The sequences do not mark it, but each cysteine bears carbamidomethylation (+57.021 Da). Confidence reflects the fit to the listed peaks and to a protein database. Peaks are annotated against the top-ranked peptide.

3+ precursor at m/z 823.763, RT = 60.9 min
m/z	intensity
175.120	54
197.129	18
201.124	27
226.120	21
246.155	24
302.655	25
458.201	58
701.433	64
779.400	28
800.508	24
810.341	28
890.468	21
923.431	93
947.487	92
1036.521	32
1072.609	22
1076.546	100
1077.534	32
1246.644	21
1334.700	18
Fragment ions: 175.120 = y1 +R, 246.155 = y2 +A, 701.433 = y6, 800.508 = y7 +V, 1072.609 = y10 +GSQ, 1334.700 = y12 +DF, 810.341 = b7, 923.431 = b8 +L, 1036.521 = b9 +I, 201.124 = SI internal
Call: MEHPDSILIVDFGSQVTQLIAR [probable, 90%]
Elemental formula: C109H177N29O34S
Calculated monoisotopic mass: 2468.2733 Da
Share of listed intensity explained: 48%
Bond coverage: 9 of 21
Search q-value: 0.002
Precursor neutral mass: 2468.267 Da

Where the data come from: Enzyme: trypsin. The measurements were made on Q Exactive HF.